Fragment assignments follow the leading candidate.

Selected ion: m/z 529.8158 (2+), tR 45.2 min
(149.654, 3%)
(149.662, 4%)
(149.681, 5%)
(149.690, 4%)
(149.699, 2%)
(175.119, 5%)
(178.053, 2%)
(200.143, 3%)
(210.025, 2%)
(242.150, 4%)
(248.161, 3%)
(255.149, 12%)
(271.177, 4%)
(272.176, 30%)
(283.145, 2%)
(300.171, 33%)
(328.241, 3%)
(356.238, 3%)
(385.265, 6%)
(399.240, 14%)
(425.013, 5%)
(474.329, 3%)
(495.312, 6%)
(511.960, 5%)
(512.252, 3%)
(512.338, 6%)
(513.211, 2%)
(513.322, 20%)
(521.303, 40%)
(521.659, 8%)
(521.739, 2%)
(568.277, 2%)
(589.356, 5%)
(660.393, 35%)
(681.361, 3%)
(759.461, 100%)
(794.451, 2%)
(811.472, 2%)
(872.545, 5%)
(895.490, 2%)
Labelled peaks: 248.161: y2 +TK, 474.329: y4 +LL, 589.356: y5 +D, 660.393: y6 +A, 759.461: y7 +V, 872.545: y8 +L, 300.171: b2 +WL, 399.240: b3 +V, 811.472: b7, 272.176: a2, 521.303: precursor-NH3²⁺
Rank 1: WLVADLLTK
Assignment confidence: 99%
Could also be: n/a
Formula: C51H83N11O13; Mass error: -0.1 ppm; Bond coverage: 6 of 8; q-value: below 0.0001; Organism: Staphylococcus aureus; Precursor neutral mass: 1057.617 Da

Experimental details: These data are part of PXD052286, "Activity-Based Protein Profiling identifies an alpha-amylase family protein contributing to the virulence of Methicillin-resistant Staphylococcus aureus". Organism: Staphylococcus aureus. Recorded for this sample: strain: USA300 JE2; material: cells; medium: tryptic soy agar with 100 mM MgCl2; time: 24 h growth; extract: streptavidin enrichment of probe-labelled proteins. Digestion: trypsin. Fragmentation: CID; instrument: LTQ Orbitrap.